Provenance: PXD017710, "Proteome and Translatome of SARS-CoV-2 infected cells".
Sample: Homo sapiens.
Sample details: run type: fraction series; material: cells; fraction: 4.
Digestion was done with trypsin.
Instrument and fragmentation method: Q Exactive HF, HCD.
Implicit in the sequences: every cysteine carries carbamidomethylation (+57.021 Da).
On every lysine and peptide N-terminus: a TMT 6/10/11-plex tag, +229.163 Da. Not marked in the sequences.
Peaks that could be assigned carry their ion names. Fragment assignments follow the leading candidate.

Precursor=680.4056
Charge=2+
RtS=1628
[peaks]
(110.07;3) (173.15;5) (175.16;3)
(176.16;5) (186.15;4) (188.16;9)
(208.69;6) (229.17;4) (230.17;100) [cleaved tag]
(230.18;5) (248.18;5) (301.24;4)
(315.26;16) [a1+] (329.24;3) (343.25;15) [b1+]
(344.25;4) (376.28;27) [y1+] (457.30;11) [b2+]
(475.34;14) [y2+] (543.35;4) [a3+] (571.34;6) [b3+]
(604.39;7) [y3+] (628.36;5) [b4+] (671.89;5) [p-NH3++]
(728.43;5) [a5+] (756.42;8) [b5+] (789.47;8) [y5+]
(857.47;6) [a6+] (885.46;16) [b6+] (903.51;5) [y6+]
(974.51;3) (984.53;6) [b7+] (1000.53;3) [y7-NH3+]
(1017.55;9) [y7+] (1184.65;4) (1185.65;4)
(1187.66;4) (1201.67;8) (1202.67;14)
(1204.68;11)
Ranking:
#1 INNGQEVK (prob. 0.99)
Modified residues: only the fixed ones
Bonds covered: 7 of 7
Protein's organism: Homo sapiens